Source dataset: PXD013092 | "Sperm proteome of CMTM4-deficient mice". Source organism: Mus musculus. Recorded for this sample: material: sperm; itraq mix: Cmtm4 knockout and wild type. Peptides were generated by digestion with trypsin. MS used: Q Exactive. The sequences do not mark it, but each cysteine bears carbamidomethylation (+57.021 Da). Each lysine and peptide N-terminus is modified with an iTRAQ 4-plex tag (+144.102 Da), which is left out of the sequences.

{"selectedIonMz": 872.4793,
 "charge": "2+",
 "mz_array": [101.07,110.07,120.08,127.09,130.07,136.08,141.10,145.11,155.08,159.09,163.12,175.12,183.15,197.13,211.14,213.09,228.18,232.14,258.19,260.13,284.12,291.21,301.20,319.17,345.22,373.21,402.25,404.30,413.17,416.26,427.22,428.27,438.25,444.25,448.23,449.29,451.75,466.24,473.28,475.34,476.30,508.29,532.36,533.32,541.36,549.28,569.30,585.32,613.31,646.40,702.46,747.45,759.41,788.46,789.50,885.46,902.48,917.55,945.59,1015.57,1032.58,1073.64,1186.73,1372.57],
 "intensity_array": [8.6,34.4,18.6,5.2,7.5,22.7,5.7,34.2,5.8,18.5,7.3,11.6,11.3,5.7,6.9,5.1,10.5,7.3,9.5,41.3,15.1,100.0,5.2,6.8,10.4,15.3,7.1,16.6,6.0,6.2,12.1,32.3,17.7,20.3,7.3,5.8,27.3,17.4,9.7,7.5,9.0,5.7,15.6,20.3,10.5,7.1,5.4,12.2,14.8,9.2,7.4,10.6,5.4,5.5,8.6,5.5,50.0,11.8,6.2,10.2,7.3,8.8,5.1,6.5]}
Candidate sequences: {"SSFFVN(deam)GLTLGGQK": "confident, 98%"}
Molecular formula: C74[13C]6H126N18[15N]2O23; Monoisotopic mass: 1742.9447 Da; Error: -0.4 ppm; From protein: Profilin-1 (Pfn1, P62962); Location: 57-70; Organism: Mus musculus; Measured neutral mass: 1742.944 Da
Peak identities: 101.07 (Q immonium); 120.08 (F immonium); 145.11 (cleaved tag); 232.14 (b1); 291.21 (y1); 319.17 (b2); 402.25 (y2-17); 438.25 (a3); 448.23 (b3-18); 466.24 (b3); 476.30 (y3); 533.32 (y4); 585.32 (a4); 613.31 (b4); 646.40 (y5); 747.45 (y6); 917.55 (y8); 1032.58 (y9)